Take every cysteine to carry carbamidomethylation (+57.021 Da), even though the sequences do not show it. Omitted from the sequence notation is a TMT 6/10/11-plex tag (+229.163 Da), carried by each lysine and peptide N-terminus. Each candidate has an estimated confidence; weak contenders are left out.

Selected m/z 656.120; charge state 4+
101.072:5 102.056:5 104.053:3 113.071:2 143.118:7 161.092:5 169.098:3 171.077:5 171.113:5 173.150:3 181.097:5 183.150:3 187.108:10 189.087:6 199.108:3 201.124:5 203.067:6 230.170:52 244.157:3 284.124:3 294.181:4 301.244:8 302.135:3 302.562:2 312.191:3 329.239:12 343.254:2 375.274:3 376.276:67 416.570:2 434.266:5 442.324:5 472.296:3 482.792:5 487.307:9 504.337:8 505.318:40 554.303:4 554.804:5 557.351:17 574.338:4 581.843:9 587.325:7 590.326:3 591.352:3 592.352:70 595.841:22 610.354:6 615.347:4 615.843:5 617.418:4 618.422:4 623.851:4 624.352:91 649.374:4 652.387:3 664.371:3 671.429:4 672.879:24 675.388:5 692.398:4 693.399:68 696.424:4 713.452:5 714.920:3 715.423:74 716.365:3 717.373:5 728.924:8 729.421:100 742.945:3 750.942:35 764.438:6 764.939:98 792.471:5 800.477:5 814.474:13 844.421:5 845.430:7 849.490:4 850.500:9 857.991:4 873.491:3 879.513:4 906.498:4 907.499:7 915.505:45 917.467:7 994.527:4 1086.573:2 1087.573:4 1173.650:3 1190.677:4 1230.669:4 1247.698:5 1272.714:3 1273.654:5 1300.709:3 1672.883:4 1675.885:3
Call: VLDRPGPPEGPLAVSDVTSEK, probability 0.99
Mods: only the fixed ones
Monoisotopic mass: 2620.4478 Da
Matched intensity: 74%
Backbone bonds with an ion: 18 of 20
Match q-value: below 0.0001
Protein match: Titin (Ttn, A2ASS6)
Protein positions: 23340-23360
Measured neutral mass: 2620.451 Da
Residues the ladder does not order: P5-G6, P8-E9
Ion assignments:
mz,ion
376.276,y1
505.318,y2
592.352,y3
693.399,y4
792.471,y5
907.499,y6
994.527,y7
329.239,b1
442.324,b2
557.351,b3
713.452,b4
434.266,b6(2+)
482.792,b7(2+)
1190.677,b9
595.841,b9(2+)
1247.698,b10
624.352,b10(2+)
672.879,b11(2+)
729.421,b12(2+)
764.939,b13(2+)
814.474,b14(2+)
857.991,b15(2+)
915.505,b16(2+)
487.307,y2-H2O
244.157,y2-H2O(2+)
574.338,y3-H2O
675.388,y4-H2O
696.424,b4-NH3
850.500,b6-NH3
1173.650,b9-NH3
587.325,b9-NH3(2+)
1230.669,b10-NH3
615.347,b10-H2O(2+)
615.843,b10-NH3(2+)
664.371,b11-NH3(2+)
301.244,a1
143.118,int. AV-CO
161.092,int. TS-CO
169.098,int. VS-H2O
171.077,int. TS-H2O
171.113,int. AV
187.108,int. VS
189.087,int. TS
201.124,int. VT
203.067,int. SD
284.124,int. PEG
302.135,int. VSD
102.056,immonium E
230.170,cleaved tag

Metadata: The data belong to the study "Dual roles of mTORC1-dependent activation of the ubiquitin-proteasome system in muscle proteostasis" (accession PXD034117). The sample comes from Mus musculus. Proteolysis: trypsin. MS used: Q Exactive HF.